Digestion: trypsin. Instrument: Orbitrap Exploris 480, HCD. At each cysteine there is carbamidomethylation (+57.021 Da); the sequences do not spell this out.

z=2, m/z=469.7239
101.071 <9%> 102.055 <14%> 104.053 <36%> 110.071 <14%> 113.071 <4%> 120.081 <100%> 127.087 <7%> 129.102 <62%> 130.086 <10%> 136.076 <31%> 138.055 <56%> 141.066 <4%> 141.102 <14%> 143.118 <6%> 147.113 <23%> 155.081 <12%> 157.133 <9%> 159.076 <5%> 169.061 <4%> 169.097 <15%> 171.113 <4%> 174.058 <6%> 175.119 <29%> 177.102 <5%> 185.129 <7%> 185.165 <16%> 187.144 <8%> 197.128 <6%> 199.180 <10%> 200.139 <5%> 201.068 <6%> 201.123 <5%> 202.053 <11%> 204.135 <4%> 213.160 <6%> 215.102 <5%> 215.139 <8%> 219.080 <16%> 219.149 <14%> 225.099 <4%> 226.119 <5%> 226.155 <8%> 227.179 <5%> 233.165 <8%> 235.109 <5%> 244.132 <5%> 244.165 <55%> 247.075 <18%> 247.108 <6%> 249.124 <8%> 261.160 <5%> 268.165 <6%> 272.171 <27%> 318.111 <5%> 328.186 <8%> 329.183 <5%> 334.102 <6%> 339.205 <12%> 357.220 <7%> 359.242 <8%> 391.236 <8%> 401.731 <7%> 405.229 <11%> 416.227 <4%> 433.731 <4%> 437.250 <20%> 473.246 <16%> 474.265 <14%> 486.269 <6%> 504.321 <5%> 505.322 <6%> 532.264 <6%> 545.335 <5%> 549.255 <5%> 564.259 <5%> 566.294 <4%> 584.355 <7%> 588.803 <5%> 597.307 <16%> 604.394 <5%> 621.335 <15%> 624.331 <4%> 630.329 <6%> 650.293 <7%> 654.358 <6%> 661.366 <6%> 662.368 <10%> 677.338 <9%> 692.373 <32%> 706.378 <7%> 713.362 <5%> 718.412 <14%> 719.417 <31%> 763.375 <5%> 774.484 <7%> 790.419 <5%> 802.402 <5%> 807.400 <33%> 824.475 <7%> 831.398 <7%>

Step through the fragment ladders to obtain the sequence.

The precursor is at m/z 469.7239, its charge is 2+, and its neutral mass is 937.433 Da.

Starting from water plus a proton (19.018), the y series reads from the C-terminus:
y1 175.119: +156.101 = R
y3 359.242: +184.123 = a gap consistent with A + L/I
y4 474.265: +115.023 = D
y5 621.335: +147.070 = F
y6 692.373: +71.038 = A
y7 807.400: +115.027 = D
Subtracting the last y ion from MH+: 131.04 = M

b ladder, starting at 1.007 for a proton, read from the N-terminus:
b2 247.075: +246.068 = a gap consistent with D + M
b3 318.111: +71.036 = A

So far the sequence reads MDAFD(184.123 Da)R, with masses in place of the unread parts.

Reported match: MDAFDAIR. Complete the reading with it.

- AI: calculated 184.121, observed 184.123
The whole peptide comes to 937.433 Da, against 937.433 measured.

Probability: 99%
What each peak is: imm. M (104.053) | imm. F (120.081) | y1 (175.119) | a2 (219.080) | b2 (247.075) | b3 (318.111) | y3 (359.242) | y4 (474.265) | y5 (621.335) | y6 (692.373) | y7 (807.400)